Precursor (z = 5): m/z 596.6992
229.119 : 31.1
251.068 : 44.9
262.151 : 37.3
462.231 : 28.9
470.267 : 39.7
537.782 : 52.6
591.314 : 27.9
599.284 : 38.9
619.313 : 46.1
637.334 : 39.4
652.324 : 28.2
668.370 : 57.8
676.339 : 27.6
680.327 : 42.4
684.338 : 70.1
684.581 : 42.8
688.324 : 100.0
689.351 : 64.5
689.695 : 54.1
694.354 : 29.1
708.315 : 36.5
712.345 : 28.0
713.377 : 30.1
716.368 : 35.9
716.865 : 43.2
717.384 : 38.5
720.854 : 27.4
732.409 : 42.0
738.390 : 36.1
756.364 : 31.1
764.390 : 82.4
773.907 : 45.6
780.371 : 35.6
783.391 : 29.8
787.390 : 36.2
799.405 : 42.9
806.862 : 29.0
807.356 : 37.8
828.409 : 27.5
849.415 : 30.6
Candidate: VEQEKVDLDTEKSSLDHNLSIHEASR
Confidence: 90%
Matched intensity: 22%; Measured neutral mass: 2978.460 Da; Order not fixed by the main ion series: V1-E2, Q3-V6, D9-K12, S13-L19, S20-I21, E23-A24, S25-R26
Assignments:
229.119 : 31.1 = b2
251.068 : 44.9 = unknown
262.151 : 37.3 = y2
462.231 : 28.9 = y4
470.267 : 39.7 = unknown
537.782 : 52.6 = unknown
591.314 : 27.9 = unknown
599.284 : 38.9 = y5
619.313 : 46.1 = unknown
637.334 : 39.4 = unknown
652.324 : 28.2 = unknown
668.370 : 57.8 = unknown
676.339 : 27.6 = unknown
680.327 : 42.4 = y18+++
684.338 : 70.1 = unknown
684.581 : 42.8 = unknown
688.324 : 100.0 = unknown
689.351 : 64.5 = unknown
689.695 : 54.1 = unknown
694.354 : 29.1 = y6-H2O
708.315 : 36.5 = unknown
712.345 : 28.0 = unknown
713.377 : 30.1 = b6
716.368 : 35.9 = unknown
716.865 : 43.2 = unknown
717.384 : 38.5 = unknown
720.854 : 27.4 = unknown
732.409 : 42.0 = unknown
738.390 : 36.1 = unknown
756.364 : 31.1 = y20+++
764.390 : 82.4 = unknown
773.907 : 45.6 = unknown
780.371 : 35.6 = unknown
783.391 : 29.8 = y14++
787.390 : 36.2 = unknown
799.405 : 42.9 = y7
806.862 : 29.0 = unknown
807.356 : 37.8 = unknown
828.409 : 27.5 = b7
849.415 : 30.6 = unknown

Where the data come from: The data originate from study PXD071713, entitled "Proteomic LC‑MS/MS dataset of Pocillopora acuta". Sample species: Pocillopora acuta. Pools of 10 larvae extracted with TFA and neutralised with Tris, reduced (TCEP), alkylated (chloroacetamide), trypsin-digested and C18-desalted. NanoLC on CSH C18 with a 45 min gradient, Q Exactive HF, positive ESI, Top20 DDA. Experimental condition: material: whole larvae (pool of 10); time: planula larva. Protein cleavage by trypsin. Acquired on Q Exactive HF with HCD.